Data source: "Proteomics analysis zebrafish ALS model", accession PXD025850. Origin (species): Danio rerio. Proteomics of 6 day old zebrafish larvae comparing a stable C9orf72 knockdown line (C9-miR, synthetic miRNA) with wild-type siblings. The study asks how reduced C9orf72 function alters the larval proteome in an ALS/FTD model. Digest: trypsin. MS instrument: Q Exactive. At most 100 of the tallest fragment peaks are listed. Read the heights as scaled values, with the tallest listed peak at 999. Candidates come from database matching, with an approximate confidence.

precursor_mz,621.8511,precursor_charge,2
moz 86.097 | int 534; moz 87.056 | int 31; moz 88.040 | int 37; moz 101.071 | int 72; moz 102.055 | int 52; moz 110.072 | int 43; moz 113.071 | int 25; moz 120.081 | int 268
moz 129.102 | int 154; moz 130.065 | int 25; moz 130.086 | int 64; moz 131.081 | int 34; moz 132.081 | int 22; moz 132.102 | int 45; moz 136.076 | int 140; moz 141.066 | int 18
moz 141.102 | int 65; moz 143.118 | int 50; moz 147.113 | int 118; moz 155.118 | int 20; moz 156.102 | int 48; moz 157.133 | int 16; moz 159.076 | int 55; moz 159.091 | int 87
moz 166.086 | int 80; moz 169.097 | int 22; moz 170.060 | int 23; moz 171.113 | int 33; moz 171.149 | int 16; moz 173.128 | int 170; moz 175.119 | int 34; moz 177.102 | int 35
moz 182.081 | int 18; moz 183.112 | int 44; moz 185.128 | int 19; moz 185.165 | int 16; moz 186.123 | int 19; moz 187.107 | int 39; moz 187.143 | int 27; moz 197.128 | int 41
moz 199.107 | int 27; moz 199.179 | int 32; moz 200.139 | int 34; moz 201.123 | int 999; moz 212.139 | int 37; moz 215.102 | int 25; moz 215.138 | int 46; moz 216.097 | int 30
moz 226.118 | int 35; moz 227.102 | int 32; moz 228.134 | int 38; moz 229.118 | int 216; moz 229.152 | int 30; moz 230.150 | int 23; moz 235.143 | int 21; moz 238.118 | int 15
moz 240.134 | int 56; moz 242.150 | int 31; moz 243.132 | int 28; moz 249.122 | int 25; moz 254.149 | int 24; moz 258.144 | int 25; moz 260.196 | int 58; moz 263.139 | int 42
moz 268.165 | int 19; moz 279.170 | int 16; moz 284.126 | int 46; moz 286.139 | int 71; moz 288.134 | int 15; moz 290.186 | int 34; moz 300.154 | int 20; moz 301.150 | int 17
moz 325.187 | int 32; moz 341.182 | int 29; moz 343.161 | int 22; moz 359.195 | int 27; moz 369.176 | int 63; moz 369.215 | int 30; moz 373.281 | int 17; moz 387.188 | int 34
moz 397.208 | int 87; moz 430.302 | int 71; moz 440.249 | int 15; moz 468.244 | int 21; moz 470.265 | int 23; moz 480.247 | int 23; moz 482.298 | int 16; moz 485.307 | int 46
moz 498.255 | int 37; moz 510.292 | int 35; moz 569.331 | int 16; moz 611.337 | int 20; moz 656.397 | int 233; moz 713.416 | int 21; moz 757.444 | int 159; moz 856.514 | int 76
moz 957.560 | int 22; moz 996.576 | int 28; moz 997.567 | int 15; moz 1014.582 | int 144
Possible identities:
1. DIGTVTPEGLIK [0.99]
Mods: none
Formula: C55H95N13O19
Calculated monoisotopic mass: 1241.6867 Da
Bonds covered: 9 of 11
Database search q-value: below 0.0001
From protein: Calpain-12 isoform X1 (capn12, A0A8M2BLA7)
Protein positions: 233-244
Species: Danio rerio
Observed mass: 1241.688 Da
Order not shown by the fragments: D1-I2, P7-E8
Assignments: 86.097 -> immonium L/I, 88.040 -> a1, 102.055 -> immonium E, 129.102 -> y1-H2O, 130.086 -> y1-NH3, 131.081 -> GT-CO internal, 141.066 -> GT-H2O internal, 143.118 -> IG-CO internal, 147.113 -> y1, 159.076 -> GT internal, 171.113 -> IG internal, 199.107 -> TP internal, 201.123 -> a2, 227.102 -> PE internal, 229.118 -> b2, 258.144 -> a3, 260.196 -> y2, 284.126 -> PEG internal, 286.139 -> b3, 300.154 -> EGL internal, 369.176 -> b4-H2O, 373.281 -> y3, 387.188 -> b4, 397.208 -> PEGL internal, 430.302 -> y4, 468.244 -> b5-H2O, 510.292 -> PEGLI internal, 656.397 -> y6, 757.444 -> y7, 856.514 -> y8, 957.560 -> y9, 996.576 -> y10-H2O, 1014.582 -> y10